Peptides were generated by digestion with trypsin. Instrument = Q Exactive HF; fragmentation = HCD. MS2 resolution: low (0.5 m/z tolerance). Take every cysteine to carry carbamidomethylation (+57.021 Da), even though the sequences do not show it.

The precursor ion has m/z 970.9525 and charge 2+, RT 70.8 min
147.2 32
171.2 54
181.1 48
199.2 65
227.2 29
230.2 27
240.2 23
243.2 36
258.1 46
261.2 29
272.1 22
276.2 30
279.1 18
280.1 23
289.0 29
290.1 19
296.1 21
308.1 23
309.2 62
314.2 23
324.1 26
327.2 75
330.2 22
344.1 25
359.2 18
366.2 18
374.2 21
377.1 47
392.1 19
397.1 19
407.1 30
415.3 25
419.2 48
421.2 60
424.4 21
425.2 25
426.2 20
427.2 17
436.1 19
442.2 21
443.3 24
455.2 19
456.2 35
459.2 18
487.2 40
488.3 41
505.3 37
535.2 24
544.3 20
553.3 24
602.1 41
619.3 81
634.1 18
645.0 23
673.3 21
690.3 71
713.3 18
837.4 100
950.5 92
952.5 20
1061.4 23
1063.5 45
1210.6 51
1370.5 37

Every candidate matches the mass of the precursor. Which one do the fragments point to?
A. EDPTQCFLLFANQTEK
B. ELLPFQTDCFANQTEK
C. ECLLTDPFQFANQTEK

A, i.e. EDPTQCFLLFANQTEK.

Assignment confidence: very strong
Assignments: 147.2 (y1+) | 227.2 (b2-H2O+) | 276.2 (y2+) | 314.2 (a3+) | 324.1 (b3-H2O+) | 359.2 (y3-H2O+) | 377.1 (y3+) | 415.3 (a4+) | 425.2 (b4-H2O+) | 443.3 (b4+) | 505.3 (y4+) | 553.3 (b5-H2O+) | 619.3 (y5+) | 673.3 (y6-NH3+) | 690.3 (y6+) | 713.3 (b6-H2O+) | 837.4 (y7+) | 950.5 (y8+) | 1063.5 (y9+) | 1210.6 (y10+) | 1370.5 (y11+)